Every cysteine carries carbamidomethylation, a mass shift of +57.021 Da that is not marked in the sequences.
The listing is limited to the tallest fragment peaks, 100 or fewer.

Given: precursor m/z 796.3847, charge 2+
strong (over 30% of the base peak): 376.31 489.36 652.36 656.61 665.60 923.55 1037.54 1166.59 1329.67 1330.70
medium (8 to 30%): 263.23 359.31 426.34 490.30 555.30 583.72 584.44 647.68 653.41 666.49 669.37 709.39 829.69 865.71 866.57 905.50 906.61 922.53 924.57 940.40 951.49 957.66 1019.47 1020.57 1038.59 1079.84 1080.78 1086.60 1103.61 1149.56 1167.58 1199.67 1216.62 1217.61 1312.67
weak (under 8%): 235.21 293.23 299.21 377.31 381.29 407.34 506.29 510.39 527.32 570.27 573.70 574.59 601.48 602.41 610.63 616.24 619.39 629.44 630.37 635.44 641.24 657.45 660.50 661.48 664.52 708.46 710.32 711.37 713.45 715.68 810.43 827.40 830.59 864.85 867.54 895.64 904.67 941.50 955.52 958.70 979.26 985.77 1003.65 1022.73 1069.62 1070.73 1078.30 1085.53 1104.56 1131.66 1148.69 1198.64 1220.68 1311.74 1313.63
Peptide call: VYYENGTLYINDK, probability 99%
Modified residues: none
Theoretical neutral mass: 1590.7566 Da
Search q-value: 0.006
Protein match: Signal peptidase I (B9G79_14255, A0A1Z3NB23)
Location: 114-126
Precursor neutral mass: 1590.755 Da
Labelled peaks: 235.21 = a2, 263.23 = b2, 359.31 = y3-NH3, 376.31 = y3, 377.31 = y3 isotope, 426.34 = b3, 489.36 = y4, 490.30 = y4 isotope, 527.32 = a4, 555.30 = b4, 635.44 = y5-NH3, 652.36 = y5, 653.41 = y5 isotope, 656.61 = y11-H2O++, 665.60 = y11++, 669.37 = b5, 709.39 = b6-NH3, 710.32 = b6-NH3 isotope, 810.43 = b7-NH3, 827.40 = b7, 866.57 = y7, 867.54 = y7 isotope, 905.50 = y8-H2O, 906.61 = y8-H2O isotope, 922.53 = b8-H2O, 923.55 = y8, 924.57 = y8 isotope, 940.40 = b8, 941.50 = b8 isotope, 1020.57 = y9-NH3, 1037.54 = y9, 1038.59 = y9 isotope, 1085.53 = b9-H2O, 1086.60 = b9-NH3, 1103.61 = b9, 1104.56 = b9 isotope, 1148.69 = y10-H2O, 1149.56 = y10-NH3, 1166.59 = y10, 1167.58 = y10 isotope, 1198.64 = b10-H2O, 1199.67 = b10-NH3, 1216.62 = b10, 1217.61 = b10 isotope, 1311.74 = y11-H2O, 1312.67 = b11-H2O or y11-NH3, 1329.67 = y11

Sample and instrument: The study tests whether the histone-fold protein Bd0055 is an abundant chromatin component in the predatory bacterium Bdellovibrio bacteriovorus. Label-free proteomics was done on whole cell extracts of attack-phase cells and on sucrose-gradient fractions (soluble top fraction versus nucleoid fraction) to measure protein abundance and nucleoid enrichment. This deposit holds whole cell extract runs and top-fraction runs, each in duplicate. Experimental condition: organism: Bdellovibrio bacteriovorus; material: cells; extract: sucrose gradient top fraction (soluble cytosolic proteins); method: LTQ Orbitrap Velos, CID, 120 min stepped gradient. Cleaved with trypsin. Peptide fragmentation: CID. Fragment masses are of low resolution, good to about 0.5 m/z.